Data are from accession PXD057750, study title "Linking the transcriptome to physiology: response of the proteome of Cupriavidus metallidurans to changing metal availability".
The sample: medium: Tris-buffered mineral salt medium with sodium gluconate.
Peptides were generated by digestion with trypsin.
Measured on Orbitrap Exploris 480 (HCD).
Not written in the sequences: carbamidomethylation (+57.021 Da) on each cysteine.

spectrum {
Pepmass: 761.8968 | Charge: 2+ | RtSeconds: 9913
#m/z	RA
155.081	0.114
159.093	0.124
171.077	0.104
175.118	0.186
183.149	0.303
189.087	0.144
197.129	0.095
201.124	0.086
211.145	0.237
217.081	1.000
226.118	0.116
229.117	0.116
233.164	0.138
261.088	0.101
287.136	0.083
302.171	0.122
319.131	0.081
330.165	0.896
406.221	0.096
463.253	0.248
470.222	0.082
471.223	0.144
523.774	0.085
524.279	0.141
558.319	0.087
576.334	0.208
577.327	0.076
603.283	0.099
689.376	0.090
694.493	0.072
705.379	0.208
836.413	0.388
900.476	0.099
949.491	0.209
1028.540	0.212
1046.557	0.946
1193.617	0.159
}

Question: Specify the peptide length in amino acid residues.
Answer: The peptide is 14 residues long.

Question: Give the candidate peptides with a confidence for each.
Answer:
1. TDLFPIMELGTSAK (very high)

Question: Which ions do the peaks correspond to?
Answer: {"y(5)": 463.253, "y(6)": 576.334, "y(7)": 705.379, "y(8)": 836.413, "y(9)": 949.491, "y(10)": 1046.557, "y(10)++": 523.774, "y(11)": 1193.617, "b(2)": 217.081, "b(3)": 330.165, "y(2)-NH3": 201.124, "y(6)-H2O": 558.319, "y(10)-H2O": 1028.540, "a(2)": 189.087, "a(3)": 302.171, "internal PI-CO": 183.149, "internal PI": 211.145, "internal DL": 229.117, "internal ME": 261.088, "internal PIME": 471.223}

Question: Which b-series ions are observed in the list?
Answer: b2 and b3.

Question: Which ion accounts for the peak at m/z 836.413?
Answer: That's y(8) at m/z 836.413, in other words the last 8 residues (MELGTSAK), charge 1+.

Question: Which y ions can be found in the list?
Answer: y5, y6, y7, y8, y9, y10 and y11.